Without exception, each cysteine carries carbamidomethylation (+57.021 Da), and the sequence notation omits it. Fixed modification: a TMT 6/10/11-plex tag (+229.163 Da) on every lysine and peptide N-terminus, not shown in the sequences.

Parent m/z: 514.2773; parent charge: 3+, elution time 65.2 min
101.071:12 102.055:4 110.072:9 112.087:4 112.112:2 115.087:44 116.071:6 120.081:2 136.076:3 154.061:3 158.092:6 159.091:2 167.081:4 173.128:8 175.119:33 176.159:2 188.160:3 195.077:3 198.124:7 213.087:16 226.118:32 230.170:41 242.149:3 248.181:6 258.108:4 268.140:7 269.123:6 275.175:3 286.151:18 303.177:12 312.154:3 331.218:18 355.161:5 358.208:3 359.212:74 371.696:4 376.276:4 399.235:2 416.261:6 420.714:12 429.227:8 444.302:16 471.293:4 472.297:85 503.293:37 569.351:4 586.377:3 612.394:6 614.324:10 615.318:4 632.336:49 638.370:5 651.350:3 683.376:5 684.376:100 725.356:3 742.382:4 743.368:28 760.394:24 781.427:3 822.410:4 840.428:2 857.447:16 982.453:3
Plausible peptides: {"ELPDPQESIQR": "99%"}
Molecular formula: C63[13C]4H110N17[15N]O23 | Monoisotopic mass: 1539.8096 Da | Mass error: +0.3 ppm | Cleavages seen: 10 of 10 | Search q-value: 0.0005 | Protein's organism: Bos taurus | Neutral mass: 1539.810 Da
Fragment annotation:
101.071 12 Imm-Q
102.055 4 Imm-E
110.072 9 ?
112.087 4 Imm-R-NH3
112.112 2 ?
115.087 44 ?
116.071 6 ?
120.081 2 ?
136.076 3 ?
154.061 3 ?
158.092 6 y1-NH3
159.091 2 ?
167.081 4 ?
173.128 8 ?
175.119 33 y1
176.159 2 ?
188.160 3 ?
195.077 3 ?
198.124 7 int PQ-CO
213.087 16 int PD
226.118 32 int PQ
230.170 41 whole tag
242.149 3 int IQ
248.181 6 ?
258.108 4 int QE
268.140 7 ?
269.123 6 ?
275.175 3 ?
286.151 18 y2-NH3
303.177 12 y2
312.154 3 ?
331.218 18 a1
355.161 5 int PQE
358.208 3 ?
359.212 74 b1
371.696 4 y6-H2O(2+)
376.276 4 ?
399.235 2 y3-NH3
416.261 6 y3
420.714 12 y7-NH3(2+)
429.227 8 y7(2+)
444.302 16 a2
471.293 4 ?
472.297 85 b2
503.293 37 y4
569.351 4 b3
586.377 3 ?
612.394 6 ?
614.324 10 y5-H2O
615.318 4 ?
632.336 49 y5
638.370 5 ?
651.350 3 ?
683.376 5 ?
684.376 100 b4
725.356 3 ?
742.382 4 y6-H2O
743.368 28 y6-NH3
760.394 24 y6
781.427 3 b5
822.410 4 ?
840.428 2 y7-NH3
857.447 16 y7
982.453 3 ?

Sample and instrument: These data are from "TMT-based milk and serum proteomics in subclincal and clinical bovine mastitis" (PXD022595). The sample is from Bos taurus. Sample conditions: material: serum. Digestion enzyme: trypsin. The data come from Q Exactive.